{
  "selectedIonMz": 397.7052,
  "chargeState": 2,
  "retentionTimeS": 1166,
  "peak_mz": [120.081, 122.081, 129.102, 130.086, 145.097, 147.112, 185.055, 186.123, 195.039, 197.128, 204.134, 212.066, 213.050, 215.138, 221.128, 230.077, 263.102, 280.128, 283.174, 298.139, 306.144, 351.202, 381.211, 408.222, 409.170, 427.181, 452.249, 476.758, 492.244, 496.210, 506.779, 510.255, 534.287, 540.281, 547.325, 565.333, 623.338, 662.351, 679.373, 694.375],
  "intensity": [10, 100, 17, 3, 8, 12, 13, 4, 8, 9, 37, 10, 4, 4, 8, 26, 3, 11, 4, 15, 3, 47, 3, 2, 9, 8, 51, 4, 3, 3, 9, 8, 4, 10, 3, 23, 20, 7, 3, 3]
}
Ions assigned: {"147.112": "y(1)+", "204.134": "y(2)+", "351.202": "y(3)+", "452.249": "y(4)+", "565.333": "y(5)+", "679.373": "y(6)+", "230.077": "b(2)+", "129.102": "y(1)-H2O+", "130.086": "y(1)-NH3+", "186.123": "y(2)-H2O+", "547.325": "y(5)-H2O+", "662.351": "y(6)-NH3+", "212.066": "b(2)-H2O+", "213.050": "b(2)-NH3+", "427.181": "b(4)-NH3+", "197.128": "internal-IT-H2O", "215.138": "internal-IT", "306.144": "internal-TFG", "120.081": "imm F"}
Candidate sequences:
#1 DNITFGK - 0.99
Modified residues: none
Formula: C35H55N9O12
Calculated mass: 793.3970 Da
Bond coverage: 6 of 6
Organism: Spironucleus salmonicida
Neutral mass: 793.396 Da
Order not shown by the fragments: none

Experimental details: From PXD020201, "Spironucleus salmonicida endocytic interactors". Sample from Spironucleus salmonicida. Sample conditions: extract: native anti-HA co-immunoprecipitation eluate. Peptides were produced with trypsin as the protease. Tandem mass spectra were obtained on Orbitrap Fusion Lumos.